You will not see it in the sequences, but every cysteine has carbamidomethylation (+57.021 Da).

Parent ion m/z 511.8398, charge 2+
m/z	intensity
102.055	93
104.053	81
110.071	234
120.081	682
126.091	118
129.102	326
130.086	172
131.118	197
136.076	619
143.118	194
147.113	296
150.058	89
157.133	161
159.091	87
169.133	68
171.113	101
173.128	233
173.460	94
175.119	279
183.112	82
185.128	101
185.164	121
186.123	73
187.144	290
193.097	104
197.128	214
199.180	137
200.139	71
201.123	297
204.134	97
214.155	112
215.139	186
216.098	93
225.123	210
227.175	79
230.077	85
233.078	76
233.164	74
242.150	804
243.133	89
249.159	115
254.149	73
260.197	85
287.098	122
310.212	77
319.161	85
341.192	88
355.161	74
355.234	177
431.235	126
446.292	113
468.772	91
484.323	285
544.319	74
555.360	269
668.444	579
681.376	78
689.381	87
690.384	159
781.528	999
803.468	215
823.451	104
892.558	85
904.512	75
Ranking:
1. IQILAPVIR, 98%
Chemical formula: C48H87N13O11 | Intensity explained: 33% | Backbone bonds with an ion: 5 of 8
Ions assigned:
y1 175.119
a2 214.155
b2-NH3 225.123
b2 242.150
internal PVI 310.212
b3 355.234
y4 484.323
y5 555.360
y6 668.444
y7 781.528
y8-NH3 892.558

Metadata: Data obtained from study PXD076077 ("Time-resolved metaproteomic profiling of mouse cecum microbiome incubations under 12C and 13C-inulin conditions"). Protease used: trypsin. Instrument: Orbitrap Fusion, HCD.